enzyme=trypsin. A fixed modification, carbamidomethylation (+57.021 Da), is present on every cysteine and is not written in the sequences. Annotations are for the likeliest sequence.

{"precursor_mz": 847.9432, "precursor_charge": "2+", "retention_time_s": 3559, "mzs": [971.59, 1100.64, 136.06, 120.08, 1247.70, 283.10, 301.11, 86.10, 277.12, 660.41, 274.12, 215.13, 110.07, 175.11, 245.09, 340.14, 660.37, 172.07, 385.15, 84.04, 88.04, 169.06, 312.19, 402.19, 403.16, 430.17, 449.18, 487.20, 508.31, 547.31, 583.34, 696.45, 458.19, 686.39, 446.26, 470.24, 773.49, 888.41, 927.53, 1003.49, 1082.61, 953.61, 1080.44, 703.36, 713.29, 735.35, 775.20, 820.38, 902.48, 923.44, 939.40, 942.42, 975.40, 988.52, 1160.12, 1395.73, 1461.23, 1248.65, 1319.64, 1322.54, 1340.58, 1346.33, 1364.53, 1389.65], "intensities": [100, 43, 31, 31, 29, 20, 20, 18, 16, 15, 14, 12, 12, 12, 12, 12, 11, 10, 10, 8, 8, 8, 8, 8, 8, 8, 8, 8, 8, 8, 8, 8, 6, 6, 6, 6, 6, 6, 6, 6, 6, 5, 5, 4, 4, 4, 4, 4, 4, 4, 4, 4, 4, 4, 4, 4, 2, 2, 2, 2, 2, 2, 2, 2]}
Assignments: 446.26 y4, 547.31 y5, 660.41 y6, 773.49 y7, 971.59 y9, 1100.64 y10, 1247.70 y11, 301.11 b3, 953.61 y9-H2O, 1082.61 y10-H2O, 169.06 b2-H2O, 283.10 b3-H2O, 430.17 b4-H2O, 172.07 internal GN, 277.12 internal FE, 583.34 internal PTILTG, 84.04 E-H2O immonium, 86.10 L/I immonium
Best hit: EGNFFEPTILTGITR
P(correct): 99%
PTMs: none | Molecular formula: C77H119N19O24 | Mass error: +2.5 ppm | Cleavages seen: 8 of 14 | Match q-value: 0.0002 | Neutral mass: 1693.872 Da | Order not shown by the fragments: E1-N3, P7-T8, G12-R15